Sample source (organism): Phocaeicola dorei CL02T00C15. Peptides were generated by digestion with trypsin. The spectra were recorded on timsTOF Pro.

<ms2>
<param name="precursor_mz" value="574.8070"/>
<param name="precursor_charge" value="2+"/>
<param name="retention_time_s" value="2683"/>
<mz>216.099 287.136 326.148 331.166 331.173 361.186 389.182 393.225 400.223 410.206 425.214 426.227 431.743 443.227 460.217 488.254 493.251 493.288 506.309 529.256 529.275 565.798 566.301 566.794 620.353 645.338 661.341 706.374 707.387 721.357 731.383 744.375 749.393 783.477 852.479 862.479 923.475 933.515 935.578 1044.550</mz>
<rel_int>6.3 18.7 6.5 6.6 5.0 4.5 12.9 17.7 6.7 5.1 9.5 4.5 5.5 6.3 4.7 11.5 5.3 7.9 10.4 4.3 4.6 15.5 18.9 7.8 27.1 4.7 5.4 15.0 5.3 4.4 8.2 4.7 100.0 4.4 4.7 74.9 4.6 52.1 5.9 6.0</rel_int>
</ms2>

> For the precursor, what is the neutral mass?
Using (m/z − 1.00728) × 2, the mass is 1147.599 Da.

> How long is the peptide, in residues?
The peptide has 10 residues.

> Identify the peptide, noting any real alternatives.
1. NTAIENIFAR (99%)

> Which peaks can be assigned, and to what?
y6+ (749.393); y7+ (862.479); y8+ (933.515); y5+ (620.353); precursor-NH3++ (566.301); b3+ (287.136); y3+ (393.225); precursor-H2O++ (565.798); y4+ (506.309); y6-H2O+ (731.383); b4+ (400.223); b2+ (216.099); y7++ (431.743); b5+ (529.256)

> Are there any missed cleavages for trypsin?
Missed sites: 0.